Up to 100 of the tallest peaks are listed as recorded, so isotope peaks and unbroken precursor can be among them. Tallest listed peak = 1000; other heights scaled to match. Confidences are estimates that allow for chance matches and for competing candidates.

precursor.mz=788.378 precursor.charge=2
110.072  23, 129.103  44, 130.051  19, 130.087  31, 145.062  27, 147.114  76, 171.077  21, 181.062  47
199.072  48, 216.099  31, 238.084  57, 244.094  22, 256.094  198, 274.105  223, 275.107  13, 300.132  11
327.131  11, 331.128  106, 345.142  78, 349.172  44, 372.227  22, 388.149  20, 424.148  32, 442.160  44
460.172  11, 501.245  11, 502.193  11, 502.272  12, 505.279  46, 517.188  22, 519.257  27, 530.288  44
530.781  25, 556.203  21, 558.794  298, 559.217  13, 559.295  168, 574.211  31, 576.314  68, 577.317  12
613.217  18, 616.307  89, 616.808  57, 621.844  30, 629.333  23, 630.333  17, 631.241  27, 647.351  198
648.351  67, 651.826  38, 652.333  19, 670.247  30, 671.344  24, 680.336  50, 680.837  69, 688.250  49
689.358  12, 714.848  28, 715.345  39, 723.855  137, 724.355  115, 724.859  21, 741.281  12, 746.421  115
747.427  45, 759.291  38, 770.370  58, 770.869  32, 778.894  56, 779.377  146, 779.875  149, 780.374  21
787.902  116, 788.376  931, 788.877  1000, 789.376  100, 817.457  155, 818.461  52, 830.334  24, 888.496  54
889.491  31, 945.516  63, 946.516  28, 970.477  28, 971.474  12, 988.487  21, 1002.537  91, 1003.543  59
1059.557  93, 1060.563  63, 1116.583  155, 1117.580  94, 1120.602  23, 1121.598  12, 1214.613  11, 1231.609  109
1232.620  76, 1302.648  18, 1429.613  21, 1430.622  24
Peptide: (+42.01)-SSGADGGGGAAVAARSDK
Match confidence: almost certain, 99%
Also possible: none found
Modifications: acetylation on the N-terminus; Calculated mass: 1574.7285 Da; Protein's organism: Homo sapiens; Precursor neutral mass: 1574.741 Da; Order not fixed by the main ion series: S16-D17
Assignments:
ion	m/z
y1-H2O	129.10
b1	130.05
y1-NH3	130.09
int. SG	145.06
y1	147.11
b2-H2O	199.07
int. SGA	216.10
int. GAD	244.09
b3-H2O	256.09
b3	274.11
b3 13C	275.11
b4-H2O	327.13
int. SGAD	331.13
b4	345.14
y3	349.17
b5-H2O	442.16
b5	460.17
y4	505.28
b6	517.19
y12++	530.29
b7-H2O	556.20
y13++	558.79
y13++ 13C	559.30
b7	574.21
y5	576.31
y5 13C	577.32
b8-H2O	613.22
y14++	616.31
y14++ 13C	616.81
y6-H2O	629.33
y6-H2O 13C	630.33
b8	631.24
y6	647.35
y6 13C	648.35
y15++	651.83
y15++ 13C	652.33
b9-H2O	670.25
y16++	680.34
y16++ 13C	680.84
b9	688.25
y17-H2O++	714.85
y17-NH3++	715.35
y17++	723.86
y17++ 13C	724.36
y17++ 13C2	724.86
b10-H2O	741.28
y7	746.42
y7 13C	747.43
b10	759.29
precursor-H2O++	779.38
precursor-H2O++ 13C	779.88
precursor-H2O++ 13C2	780.37
precursor++	788.38
precursor++ 13C	788.88
precursor++ 13C2	789.38
y8	817.46
y8 13C	818.46
b11	830.33
y9	888.50
y10	945.52
y10 13C	946.52
y11	1002.54
y11 13C	1003.54
y12	1059.56
y12 13C	1060.56
y13	1116.58
y13 13C	1117.58
y14	1231.61
y14 13C	1232.62
y15	1302.65

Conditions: The origin of the sample is Homo sapiens. Recorded for this sample: method: Q Exactive, LC-MS/MS. Proteins were subjected to digestion with trypsin. How were the ions fragmented? By HCD.